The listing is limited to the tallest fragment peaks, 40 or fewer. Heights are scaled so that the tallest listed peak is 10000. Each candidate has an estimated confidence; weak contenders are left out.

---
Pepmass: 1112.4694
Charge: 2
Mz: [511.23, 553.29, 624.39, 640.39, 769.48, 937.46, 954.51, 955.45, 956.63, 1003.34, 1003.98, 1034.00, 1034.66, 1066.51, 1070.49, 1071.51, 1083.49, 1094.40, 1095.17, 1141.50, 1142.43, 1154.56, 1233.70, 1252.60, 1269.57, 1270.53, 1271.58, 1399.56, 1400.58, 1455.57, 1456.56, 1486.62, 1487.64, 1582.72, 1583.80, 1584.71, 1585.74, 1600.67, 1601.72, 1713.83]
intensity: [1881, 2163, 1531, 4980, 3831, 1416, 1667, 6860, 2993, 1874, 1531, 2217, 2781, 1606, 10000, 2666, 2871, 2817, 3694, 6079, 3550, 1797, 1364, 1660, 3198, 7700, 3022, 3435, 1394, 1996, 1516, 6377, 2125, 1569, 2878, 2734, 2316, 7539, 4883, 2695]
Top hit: AFYEINSEEADWESGSDFK (confidence 99%)
Mods: none; Molecular formula: C99H134N22O37; Intensity explained: 87%; Backbone bonds with an ion: 12 of 18; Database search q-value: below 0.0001
Assignments:
m/z 1070.49: y9
m/z 1270.53: y11
m/z 1600.67: y14
m/z 955.45: y8
m/z 1486.62: y13
m/z 1141.50: y10
m/z 640.39: y6
m/z 1601.72: y14 isotope
m/z 769.48: y7
m/z 1142.43: y10 isotope
m/z 1399.56: y12
m/z 1269.57: b11
m/z 1271.58: y11 isotope
m/z 956.63: y8 isotope
m/z 1083.49: b9
m/z 1584.71: b13
m/z 1713.83: y15
m/z 1071.51: y9 isotope
m/z 1585.74: b13 isotope
m/z 553.29: y5
m/z 1487.64: y13 isotope
m/z 1455.57: b12
m/z 511.23: b4
m/z 1003.34: y17++
m/z 1154.56: b10
m/z 954.51: b8
m/z 1252.60: b11-NH3 or y11-H2O
m/z 1066.51: b9-NH3
m/z 1582.72: y14-H2O
m/z 624.39: b5
m/z 1456.56: b12 isotope
m/z 937.46: b8-NH3 or y8-H2O
m/z 1400.58: y12 isotope

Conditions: The study covers Bathymodiolus thermophilus and Bathymodiolus azoricus. Sample details: material: gill tissue. For digestion, trypsin was used. Fragment masses are of low resolution, good to about 0.5 m/z.